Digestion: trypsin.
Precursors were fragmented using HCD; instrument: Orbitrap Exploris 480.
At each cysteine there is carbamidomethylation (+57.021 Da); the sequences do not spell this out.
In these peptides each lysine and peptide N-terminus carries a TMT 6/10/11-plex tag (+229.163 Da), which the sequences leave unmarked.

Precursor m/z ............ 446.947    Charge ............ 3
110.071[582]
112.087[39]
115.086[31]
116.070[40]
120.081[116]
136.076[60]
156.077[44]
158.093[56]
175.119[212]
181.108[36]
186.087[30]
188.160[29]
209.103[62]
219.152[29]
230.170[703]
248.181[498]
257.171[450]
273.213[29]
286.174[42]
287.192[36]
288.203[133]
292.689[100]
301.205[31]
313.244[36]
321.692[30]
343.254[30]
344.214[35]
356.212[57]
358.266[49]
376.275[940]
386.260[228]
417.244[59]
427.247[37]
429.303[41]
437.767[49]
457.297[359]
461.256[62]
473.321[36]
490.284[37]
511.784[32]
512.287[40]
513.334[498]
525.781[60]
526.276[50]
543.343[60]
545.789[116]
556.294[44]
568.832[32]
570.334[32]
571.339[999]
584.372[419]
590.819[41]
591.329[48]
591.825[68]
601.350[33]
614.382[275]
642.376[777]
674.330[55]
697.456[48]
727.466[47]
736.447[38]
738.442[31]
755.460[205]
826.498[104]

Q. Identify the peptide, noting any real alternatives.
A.
  GVANALAHK (0.99)

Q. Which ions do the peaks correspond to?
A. 110.071: imm. H; 158.093: internal AN-CO; 181.108: internal AH-CO; 186.087: internal AN; 209.103: internal AH; 230.170: tag ion; 257.171: y2++; 287.192: b1+; 292.689: y3++; 358.266: a2+; 376.275: y1+; 386.260: b2+; 429.303: a3+; 457.297: b3+; 513.334: y2+; 543.343: a4+; 571.339: b4+; 584.372: y3+; 614.382: a5+; 642.376: b5+; 697.456: y4+; 727.466: a6+; 755.460: b6+; 826.498: b7+

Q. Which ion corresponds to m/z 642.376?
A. m/z 642.376 corresponds to b5+, i.e. the first 5 residues (GVANA), charge 1+.